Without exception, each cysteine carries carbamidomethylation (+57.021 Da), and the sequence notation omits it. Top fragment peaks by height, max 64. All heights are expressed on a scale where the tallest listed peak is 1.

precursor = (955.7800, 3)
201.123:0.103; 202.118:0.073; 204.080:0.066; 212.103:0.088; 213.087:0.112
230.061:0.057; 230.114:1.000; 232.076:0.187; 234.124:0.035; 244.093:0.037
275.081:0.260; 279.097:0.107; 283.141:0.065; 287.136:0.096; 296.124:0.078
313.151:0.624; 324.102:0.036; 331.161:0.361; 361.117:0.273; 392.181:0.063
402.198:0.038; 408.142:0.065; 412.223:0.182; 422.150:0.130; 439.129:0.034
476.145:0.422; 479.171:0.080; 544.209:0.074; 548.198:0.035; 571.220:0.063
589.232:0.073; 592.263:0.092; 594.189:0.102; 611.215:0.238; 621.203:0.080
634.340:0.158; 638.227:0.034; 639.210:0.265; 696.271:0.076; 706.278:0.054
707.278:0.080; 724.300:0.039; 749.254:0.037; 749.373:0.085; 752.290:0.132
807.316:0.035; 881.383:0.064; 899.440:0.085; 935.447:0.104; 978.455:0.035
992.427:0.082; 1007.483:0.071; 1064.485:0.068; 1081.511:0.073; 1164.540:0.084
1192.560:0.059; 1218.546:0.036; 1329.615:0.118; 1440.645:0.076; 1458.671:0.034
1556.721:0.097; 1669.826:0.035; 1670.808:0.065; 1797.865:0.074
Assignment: TQTVCNFTDGALVQHQEWDGKESTI isolated at M+1 (good, 85%); another sequence or form (speculative, 15%)
Calculated mass: 2863.3083 Da | Explained intensity: 53% | Backbone bonds with an ion: 12 of 24 | Observed mass: 2864.318 Da (M+1 peak)
Peak identities:
201.123:0.103 = int(TV); 202.118:0.073 = a2; 204.080:0.066 = n/a; 212.103:0.088 = b2-H2O; 213.087:0.112 = b2-NH3
230.061:0.057 = n/a; 230.114:1.000 = b2; 232.076:0.187 = n/a; 234.124:0.035 = n/a; 244.093:0.037 = int(DGA)
275.081:0.260 = int(CN); 279.097:0.107 = n/a; 283.141:0.065 = n/a; 287.136:0.096 = n/a; 296.124:0.078 = n/a
313.151:0.624 = b3-H2O; 324.102:0.036 = n/a; 331.161:0.361 = b3; 361.117:0.273 = n/a; 392.181:0.063 = n/a
402.198:0.038 = int(GKES); 408.142:0.065 = n/a; 412.223:0.182 = b4-H2O; 422.150:0.130 = int(CNF); 439.129:0.034 = n/a
476.145:0.422 = n/a; 479.171:0.080 = n/a; 544.209:0.074 = n/a; 548.198:0.035 = n/a; 571.220:0.063 = n/a
589.232:0.073 = n/a; 592.263:0.092 = n/a; 594.189:0.102 = n/a; 611.215:0.238 = n/a; 621.203:0.080 = n/a
634.340:0.158 = y6; 638.227:0.034 = n/a; 639.210:0.265 = n/a; 696.271:0.076 = n/a; 706.278:0.054 = n/a
707.278:0.080 = n/a; 724.300:0.039 = n/a; 749.254:0.037 = n/a; 749.373:0.085 = y7; 752.290:0.132 = n/a
807.316:0.035 = n/a; 881.383:0.064 = n/a; 899.440:0.085 = y16++; 935.447:0.104 = y8; 978.455:0.035 = n/a
992.427:0.082 = n/a; 1007.483:0.071 = y18++; 1064.485:0.068 = y9; 1081.511:0.073 = n/a; 1164.540:0.084 = n/a
1192.560:0.059 = y10; 1218.546:0.036 = n/a; 1329.615:0.118 = y11; 1440.645:0.076 = y12-NH3; 1458.671:0.034 = n/a
1556.721:0.097 = y13; 1669.826:0.035 = y14; 1670.808:0.065 = n/a; 1797.865:0.074 = y16

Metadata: The sample material stems from Homo sapiens. Recorded for this sample: material: lung tissue; clinical group: lung squamous cell carcinoma tumor; method: label-free LC-MS/MS, Q Exactive, basic reversed-phase fractionation; fraction: bRPLC fraction 01. For these spectra the fragmentation method was HCD.